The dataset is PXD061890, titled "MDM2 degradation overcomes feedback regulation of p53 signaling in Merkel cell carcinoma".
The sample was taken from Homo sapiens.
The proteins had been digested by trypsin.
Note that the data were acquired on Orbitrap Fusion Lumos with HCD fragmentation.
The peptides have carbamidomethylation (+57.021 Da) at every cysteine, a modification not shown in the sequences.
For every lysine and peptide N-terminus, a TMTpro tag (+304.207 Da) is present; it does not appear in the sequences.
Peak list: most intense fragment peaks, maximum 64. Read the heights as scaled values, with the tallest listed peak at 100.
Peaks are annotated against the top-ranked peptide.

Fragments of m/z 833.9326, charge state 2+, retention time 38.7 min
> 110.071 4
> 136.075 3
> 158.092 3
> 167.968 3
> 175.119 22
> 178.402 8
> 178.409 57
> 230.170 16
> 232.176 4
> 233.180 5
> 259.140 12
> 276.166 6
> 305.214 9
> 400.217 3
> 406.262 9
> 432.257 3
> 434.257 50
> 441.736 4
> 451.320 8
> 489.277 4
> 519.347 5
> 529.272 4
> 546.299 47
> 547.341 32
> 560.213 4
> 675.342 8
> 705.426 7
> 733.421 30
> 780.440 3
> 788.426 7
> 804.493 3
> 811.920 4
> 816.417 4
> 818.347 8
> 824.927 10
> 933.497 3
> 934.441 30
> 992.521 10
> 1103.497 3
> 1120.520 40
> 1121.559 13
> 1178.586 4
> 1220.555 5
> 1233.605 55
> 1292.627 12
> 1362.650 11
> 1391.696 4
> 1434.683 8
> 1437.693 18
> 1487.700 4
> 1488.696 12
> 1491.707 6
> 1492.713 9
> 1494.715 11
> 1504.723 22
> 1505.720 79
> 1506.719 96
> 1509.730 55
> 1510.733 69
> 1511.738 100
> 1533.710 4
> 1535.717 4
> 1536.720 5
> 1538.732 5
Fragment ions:
mz,ion
158.092,y1-NH3
175.119,y1
259.140,y2-NH3
276.166,y2
305.214,tag ion
406.262,a1
432.257,y4
434.257,b1
489.277,y5
519.347,a2
529.272,y6-NH3
546.299,y6
547.341,b2
675.342,y7
705.426,a3
733.421,b3
818.347,y8-NH3
824.927,parent-H2O²⁺
934.441,y9
992.521,b5
1103.497,y10-NH3
1120.520,y10
1121.559,b6
1178.586,b7
1233.605,y11
1292.627,b9
1391.696,b10
Sequence: ELWVCEGGGVTR, very high
Matched intensity: 40% | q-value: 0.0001 | Protein's organism: Homo sapiens